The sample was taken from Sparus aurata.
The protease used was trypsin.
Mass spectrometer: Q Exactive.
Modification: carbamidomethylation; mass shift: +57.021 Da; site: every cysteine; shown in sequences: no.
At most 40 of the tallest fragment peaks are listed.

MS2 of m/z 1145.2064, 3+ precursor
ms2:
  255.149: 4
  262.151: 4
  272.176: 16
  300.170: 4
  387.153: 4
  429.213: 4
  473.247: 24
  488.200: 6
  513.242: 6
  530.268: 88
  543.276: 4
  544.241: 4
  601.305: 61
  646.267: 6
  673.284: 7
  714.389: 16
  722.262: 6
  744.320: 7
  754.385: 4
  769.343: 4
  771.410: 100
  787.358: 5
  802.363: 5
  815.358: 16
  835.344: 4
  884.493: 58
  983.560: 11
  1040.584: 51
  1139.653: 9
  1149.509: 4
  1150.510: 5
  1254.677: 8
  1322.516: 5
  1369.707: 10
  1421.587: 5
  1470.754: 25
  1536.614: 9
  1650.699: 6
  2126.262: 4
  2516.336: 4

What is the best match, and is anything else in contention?
WIEDEAAN[Deamidated]GGYDVDISNITDDVGVLGIAGPNSR
Posterior probability: 0.90

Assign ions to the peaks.
y2 262.15
y4 473.25
y5 530.27
y6 601.31
y7 714.39
y8 771.41
y9 884.49
y10 983.56
y11 1040.58
y12 1139.65
y13 1254.68
y14 1369.71
y15 1470.75
b2 300.17
b3 429.21
b4 544.24
b5 673.28
b6 744.32
b7 815.36
b12 1322.52
b13 1421.59
b14 1536.61
y5-NH3 513.24
y8-NH3 754.39
a2 272.18
a7 787.36
int DEAA 387.15

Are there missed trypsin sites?
No site was missed.

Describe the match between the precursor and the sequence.
Calculated m/z: 1145.2059; error: +0.5 ppm.